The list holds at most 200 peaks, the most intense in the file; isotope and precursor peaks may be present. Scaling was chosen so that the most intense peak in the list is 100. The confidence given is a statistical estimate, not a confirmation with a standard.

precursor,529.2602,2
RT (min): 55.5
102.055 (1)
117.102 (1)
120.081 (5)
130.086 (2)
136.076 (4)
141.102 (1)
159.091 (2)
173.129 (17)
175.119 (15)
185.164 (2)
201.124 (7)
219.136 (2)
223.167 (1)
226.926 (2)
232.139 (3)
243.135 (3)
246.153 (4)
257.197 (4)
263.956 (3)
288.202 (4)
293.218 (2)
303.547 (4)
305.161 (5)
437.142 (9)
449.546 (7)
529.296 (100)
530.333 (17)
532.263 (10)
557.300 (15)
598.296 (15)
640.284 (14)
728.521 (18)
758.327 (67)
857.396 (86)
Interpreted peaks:
- 175.12: y_1+ +R
- 598.30: y_4+ +EFF
- 758.33: y_5+ +C(cam)
- 857.40: y_6+ +V
- 201.12: b_2+ +SI
- 305.16: y_2-NH3+
- 173.13: a_2+
- 102.06: E immonium
- 120.08: F immonium
Proposed sequence: SIVC(cam)EFFR - 99%
Mass error: -0.4 ppm
Matched intensity: 48%
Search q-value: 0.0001
Protein: C3H1-type domain-containing protein (CHLRE_01g014050v5, A0A2K3E5M6)
Measured neutral mass: 1056.506 Da

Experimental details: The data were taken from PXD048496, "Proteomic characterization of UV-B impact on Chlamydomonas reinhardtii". Material from Chlamydomonas reinhardtii was analysed. Sample conditions: material: cells, membrane-enriched pellet; treatment: control (UV-B blocked); time: 16 h; medium: High Salt Medium. The peptides come from proteins digested with trypsin. Data were collected on Q Exactive HF.